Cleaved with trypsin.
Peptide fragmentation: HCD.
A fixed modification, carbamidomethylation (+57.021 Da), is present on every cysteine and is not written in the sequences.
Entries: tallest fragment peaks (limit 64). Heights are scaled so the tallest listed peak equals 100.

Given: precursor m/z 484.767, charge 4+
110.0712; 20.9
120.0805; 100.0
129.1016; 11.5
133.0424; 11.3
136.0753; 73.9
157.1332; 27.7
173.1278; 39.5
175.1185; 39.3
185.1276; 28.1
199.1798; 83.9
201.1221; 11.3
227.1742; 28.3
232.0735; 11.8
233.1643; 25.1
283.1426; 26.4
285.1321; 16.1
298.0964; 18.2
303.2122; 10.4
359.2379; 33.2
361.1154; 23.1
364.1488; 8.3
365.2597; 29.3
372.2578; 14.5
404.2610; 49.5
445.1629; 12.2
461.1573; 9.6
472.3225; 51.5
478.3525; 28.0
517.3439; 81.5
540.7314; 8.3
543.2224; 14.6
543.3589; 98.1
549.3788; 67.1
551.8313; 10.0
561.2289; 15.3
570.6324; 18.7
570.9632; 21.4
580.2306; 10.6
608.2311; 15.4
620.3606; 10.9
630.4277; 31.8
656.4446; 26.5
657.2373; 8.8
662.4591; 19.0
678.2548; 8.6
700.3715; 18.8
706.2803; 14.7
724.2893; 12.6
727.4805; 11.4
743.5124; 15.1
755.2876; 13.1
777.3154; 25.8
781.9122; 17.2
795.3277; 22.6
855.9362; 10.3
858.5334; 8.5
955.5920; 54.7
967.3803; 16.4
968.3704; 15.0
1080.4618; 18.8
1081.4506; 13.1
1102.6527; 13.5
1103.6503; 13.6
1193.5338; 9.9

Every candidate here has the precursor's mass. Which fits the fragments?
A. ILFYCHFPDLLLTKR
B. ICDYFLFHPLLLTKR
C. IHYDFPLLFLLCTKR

A fits best.

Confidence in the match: 0.99
Assignments:
110.07  H immonium
120.08  F immonium
133.04  C(cam) immonium
136.08  Y immonium
175.12  y1
199.18  a2
227.17  b2
285.13  int HF
298.10  int CH
303.21  y2
372.26  y6++
404.26  y3
445.16  int CHF
461.16  int YCH
517.34  y4
551.83  y9++
570.63  y13+++
570.96  y13+++ iso1
620.36  y10++
630.43  y5
700.37  y11++
743.51  y6
781.91  y12++
858.53  y7
955.59  y8
1102.65  y9
1103.65  y9 iso1
1193.53  b9